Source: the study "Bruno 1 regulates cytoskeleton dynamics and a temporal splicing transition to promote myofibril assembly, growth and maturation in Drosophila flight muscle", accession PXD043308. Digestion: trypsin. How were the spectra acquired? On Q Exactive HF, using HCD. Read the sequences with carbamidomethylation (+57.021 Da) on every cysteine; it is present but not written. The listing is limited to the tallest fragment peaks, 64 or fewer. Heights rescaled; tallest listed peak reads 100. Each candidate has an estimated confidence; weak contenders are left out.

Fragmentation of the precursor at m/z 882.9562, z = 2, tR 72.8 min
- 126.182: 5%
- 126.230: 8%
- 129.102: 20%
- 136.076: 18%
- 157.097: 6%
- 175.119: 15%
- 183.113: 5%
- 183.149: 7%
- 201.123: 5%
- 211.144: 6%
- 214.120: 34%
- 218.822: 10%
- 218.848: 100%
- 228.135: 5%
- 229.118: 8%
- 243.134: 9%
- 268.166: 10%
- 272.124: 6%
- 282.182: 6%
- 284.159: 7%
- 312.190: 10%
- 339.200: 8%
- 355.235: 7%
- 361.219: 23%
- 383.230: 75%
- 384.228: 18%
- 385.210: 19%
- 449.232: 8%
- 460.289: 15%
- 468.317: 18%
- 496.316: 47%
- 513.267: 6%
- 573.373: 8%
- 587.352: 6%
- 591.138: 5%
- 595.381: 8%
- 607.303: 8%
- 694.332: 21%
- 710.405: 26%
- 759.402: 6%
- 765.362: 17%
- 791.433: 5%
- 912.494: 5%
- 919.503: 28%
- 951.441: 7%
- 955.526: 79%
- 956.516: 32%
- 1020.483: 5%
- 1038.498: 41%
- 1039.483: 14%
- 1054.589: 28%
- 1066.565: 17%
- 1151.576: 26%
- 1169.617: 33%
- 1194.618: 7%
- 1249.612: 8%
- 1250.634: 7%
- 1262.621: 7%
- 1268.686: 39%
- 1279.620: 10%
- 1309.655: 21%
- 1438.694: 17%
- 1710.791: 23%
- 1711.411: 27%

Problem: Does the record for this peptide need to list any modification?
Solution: No modifications to list.

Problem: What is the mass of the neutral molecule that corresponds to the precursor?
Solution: 1763.898 Da, i.e. (m/z − 1.00728) × 2.

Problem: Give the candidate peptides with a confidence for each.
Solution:
1. VNIEDQFQSMIVSVR, 0.99

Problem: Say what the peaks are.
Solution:
y1 175.119
b2 214.120
y3 361.219
y4 460.289
y5 573.373
y7 791.433
y8 919.503
y9 1066.565
y10 1194.618
y11 1309.655
y12 1438.694
Probable second peptide in the scan: LDVGVQLSWASGTSNTK, 2+, precursor 881.95. Ions: b2 229.118, b4 385.210, y4 449.232, y6 607.303, y7 694.332, y11 1151.576, y12 1279.620